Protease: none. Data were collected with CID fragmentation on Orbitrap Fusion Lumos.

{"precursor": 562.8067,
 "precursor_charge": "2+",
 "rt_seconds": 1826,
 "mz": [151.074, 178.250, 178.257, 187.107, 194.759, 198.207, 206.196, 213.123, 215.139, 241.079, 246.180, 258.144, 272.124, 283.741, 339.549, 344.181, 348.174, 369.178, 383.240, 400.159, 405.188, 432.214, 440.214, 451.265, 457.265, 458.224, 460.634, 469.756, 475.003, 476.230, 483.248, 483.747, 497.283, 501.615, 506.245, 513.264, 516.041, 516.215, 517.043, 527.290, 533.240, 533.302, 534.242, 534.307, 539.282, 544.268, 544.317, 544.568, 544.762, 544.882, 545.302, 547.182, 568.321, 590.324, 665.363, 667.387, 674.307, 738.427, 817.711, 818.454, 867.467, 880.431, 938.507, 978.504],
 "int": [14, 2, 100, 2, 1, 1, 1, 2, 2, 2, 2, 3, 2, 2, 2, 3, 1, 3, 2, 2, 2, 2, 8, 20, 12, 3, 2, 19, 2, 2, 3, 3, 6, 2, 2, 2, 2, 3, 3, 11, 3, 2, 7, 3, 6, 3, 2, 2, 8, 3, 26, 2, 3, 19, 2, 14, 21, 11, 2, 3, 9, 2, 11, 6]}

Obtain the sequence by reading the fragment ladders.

Precursor at m/z 562.8067 and 2+, hence neutral mass 1123.599 Da.

y ladder, read from the C-terminal end, beginning with water plus a proton (19.018):
y2 246.180: +227.162 = a gap that could be K + V
y3 383.240: +137.060 = H
y4 497.283: +114.043 = N
y5 568.321: +71.038 = A
y6 667.387: +99.066 = V
y7 738.427: +71.040 = A
y8 867.467: +129.040 = E
y9 938.507: +71.040 = A
From the last y ion up to MH+: 186.10 = a gap that could be W, or S + V

b ions read from the N-terminal end; the starting point is a proton (1.007):
b2 187.107: +186.100 = a gap that could be S + V
b3 258.144: +71.037 = A
b5 458.224: +200.080 = a gap that could be A + E, or C + P
b? 978.504: +520.280 = unidentified residues
From the last b ion up to MH+ less water: 128.09 = K

Joining the ladders at b 978.504 and y 246.180: 99.07 = V

Sequence with mass gaps: [gap 186.100]AEAVANHVK.

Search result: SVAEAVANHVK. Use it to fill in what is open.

186.100 Da is SV, whose residues add up to 186.100.
Total: 1123.599 Da calculated, 1123.599 Da from the precursor.

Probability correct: 0.99
Assigned peaks:
* 187.107 = b2+
* 246.180 = y2+
* 258.144 = b3+
* 272.124 = int. AEA
* 369.178 = b4-H2O+
* 383.240 = y3+
* 458.224 = b5+
* 469.756 = y9++
* 497.283 = y4+
* 539.282 = b6-H2O+
* 568.321 = y5+
* 667.387 = y6+
* 738.427 = y7+
* 867.467 = y8+
* 938.507 = y9+
* 978.504 = b10+